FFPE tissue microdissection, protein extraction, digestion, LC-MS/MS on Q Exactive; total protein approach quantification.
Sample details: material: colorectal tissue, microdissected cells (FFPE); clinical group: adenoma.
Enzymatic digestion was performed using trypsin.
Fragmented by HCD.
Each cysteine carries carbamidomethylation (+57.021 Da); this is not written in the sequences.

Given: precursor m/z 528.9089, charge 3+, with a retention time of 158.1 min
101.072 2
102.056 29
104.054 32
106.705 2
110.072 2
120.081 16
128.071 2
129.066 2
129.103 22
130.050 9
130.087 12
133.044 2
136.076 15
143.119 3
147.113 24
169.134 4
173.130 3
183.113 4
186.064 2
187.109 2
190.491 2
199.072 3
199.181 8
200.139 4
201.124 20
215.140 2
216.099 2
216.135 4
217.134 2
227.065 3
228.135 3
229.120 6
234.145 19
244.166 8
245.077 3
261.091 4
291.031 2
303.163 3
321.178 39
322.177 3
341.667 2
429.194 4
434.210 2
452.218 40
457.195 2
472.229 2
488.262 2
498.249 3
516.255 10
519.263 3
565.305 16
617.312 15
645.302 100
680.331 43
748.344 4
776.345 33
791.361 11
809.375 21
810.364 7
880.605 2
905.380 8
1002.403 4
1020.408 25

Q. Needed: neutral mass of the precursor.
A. Subtract 1.00728 from the m/z and multiply the result by 3: 1583.705 Da.

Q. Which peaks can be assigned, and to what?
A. y1 +K 147.11, y2 +S 234.15, y3 +S 321.18, y4 +M 452.22, y5 +L 565.31, y6 +D 680.33, y7 +E 809.38, b4 516.26, b5 +E 645.30, b6 +M 776.35, b7 +E 905.38, b8 +D 1020.41, y1-18 129.10, y1-17 130.09, y2-18 216.14, y3-18 303.16, y4-18 434.21, y7-18 791.36, b4-18 498.25, b8-18 1002.40, a4 488.26, a6 748.34, internal DL-28 201.12, internal ED-18 227.07, internal DL 229.12, internal ED 245.08, internal EM 261.09, imm Q 101.07, imm E 102.06, imm M 104.05, imm F 120.08

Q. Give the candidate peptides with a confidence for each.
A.
- [Gln->pyro-Glu]-QFRTEMEDLMSSK - very high, 99%

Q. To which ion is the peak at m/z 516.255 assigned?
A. The identity of the m/z 516.255 peak is b4: the first 4 residues (QFRT), charge 1+.

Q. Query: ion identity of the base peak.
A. It is b5 at m/z 645.302: the first 5 residues (QFRTE), charge 1+.

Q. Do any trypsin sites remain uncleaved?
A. Cleavage was missed after R3, for a total of 1.